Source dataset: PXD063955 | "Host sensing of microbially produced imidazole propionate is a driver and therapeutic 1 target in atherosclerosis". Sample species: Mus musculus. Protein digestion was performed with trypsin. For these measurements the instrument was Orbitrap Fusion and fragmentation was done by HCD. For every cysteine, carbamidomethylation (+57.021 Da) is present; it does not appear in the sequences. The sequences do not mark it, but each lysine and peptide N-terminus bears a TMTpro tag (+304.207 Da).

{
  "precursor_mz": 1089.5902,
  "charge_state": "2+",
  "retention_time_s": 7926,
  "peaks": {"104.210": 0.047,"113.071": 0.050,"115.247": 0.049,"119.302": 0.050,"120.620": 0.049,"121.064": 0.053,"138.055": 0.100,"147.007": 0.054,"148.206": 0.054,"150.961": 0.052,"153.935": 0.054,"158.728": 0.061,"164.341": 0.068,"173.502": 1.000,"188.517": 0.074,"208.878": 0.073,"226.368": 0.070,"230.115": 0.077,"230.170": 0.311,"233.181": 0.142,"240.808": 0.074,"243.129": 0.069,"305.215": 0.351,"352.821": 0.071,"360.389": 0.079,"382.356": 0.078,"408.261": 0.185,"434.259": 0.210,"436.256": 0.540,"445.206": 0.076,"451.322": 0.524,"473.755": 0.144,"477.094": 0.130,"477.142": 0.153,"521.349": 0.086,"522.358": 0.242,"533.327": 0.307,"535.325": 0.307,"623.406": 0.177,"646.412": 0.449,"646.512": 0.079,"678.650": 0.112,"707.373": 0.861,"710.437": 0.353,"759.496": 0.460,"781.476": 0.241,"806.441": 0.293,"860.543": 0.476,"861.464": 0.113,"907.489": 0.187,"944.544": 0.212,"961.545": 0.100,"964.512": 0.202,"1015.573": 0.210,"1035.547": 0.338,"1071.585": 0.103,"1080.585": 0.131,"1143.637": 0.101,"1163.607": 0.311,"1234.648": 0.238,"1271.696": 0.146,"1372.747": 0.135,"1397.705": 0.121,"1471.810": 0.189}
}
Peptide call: MVGDVTGAQAYASTAK, very strong, 99%
Molecular formula: C82[13C]14H158N20[15N]4O30S
Precursor mass error: +0.5 ppm
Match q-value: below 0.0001
From protein: Interferon-induced transmembrane protein 3 (Ifitm3, Q9CQW9)
Organism: Mus musculus
Measured neutral mass: 2177.166 Da
Matched peaks: 230.115: internal-TGA, 305.215: cleaved tag, 408.261: a1, 436.256: b1, 451.322: y1, 522.358: y2, 535.325: b2, 623.406: y3, 707.373: b4, 710.437: y4, 781.476: y5, 806.441: b5, 907.489: b6, 944.544: y6, 964.512: b7, 1015.573: y7, 1035.547: b8, 1080.585: parent-H2O(2+), 1143.637: y8, 1163.607: b9, 1234.648: b10, 1271.696: y10, 1372.747: y11, 1397.705: b11, 1471.810: y12